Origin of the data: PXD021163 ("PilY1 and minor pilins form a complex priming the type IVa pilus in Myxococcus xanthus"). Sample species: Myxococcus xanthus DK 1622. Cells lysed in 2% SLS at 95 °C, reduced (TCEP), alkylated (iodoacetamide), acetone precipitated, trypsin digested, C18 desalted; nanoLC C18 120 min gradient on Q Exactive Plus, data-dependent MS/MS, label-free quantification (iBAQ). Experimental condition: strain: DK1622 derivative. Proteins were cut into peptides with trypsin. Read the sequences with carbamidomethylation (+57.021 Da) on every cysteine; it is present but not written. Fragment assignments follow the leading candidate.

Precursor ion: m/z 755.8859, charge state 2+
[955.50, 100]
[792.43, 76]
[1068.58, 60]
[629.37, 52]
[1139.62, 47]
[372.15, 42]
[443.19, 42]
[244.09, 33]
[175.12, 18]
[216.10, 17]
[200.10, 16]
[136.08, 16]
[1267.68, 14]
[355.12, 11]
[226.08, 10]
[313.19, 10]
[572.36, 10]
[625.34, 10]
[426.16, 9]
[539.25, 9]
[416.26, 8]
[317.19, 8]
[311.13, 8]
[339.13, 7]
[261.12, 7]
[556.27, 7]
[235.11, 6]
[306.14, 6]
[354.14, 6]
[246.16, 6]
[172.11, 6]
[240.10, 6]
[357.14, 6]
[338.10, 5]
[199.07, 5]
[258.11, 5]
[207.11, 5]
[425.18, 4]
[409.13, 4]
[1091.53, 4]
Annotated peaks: 175.12: y1 +R | 246.16: y2 +A | 317.19: y3 +A | 416.26: y4 +V | 572.36: y6 +GV | 629.37: y7 +G | 792.43: y8 +Y | 955.50: y9 +Y | 1068.58: y10 +L | 1139.62: y11 +A | 1267.68: y12 +Q | 244.09: b2 +NE | 372.15: b3 +Q | 443.19: b4 +A | 556.27: b5 +L | 226.08: b2-H2O | 354.14: b3-H2O | 355.12: b3-NH3 | 425.18: b4-H2O | 426.16: b4-NH3 | 539.25: b5-NH3 | 216.10: a2 | 172.11: internal QA-CO | 200.10: internal QA | 240.10: internal EQ-H2O | 258.11: internal EQ | 313.19: internal QAL | 136.08: Imm-Y
Candidate peptides:
1. NEQALYYGGVVAAR 0.99
PTMs: none | Monoisotopic mass: 1509.7576 Da | Share of listed intensity explained: 90% | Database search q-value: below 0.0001 | Protein: Lipoprotein (MXAN_4344, Q1D4A6) | Residues: 201-214 | Protein's organism: Myxococcus xanthus | Measured neutral mass: 1509.757 Da | Residues whose order the peaks leave open: N1-E2, G9-V10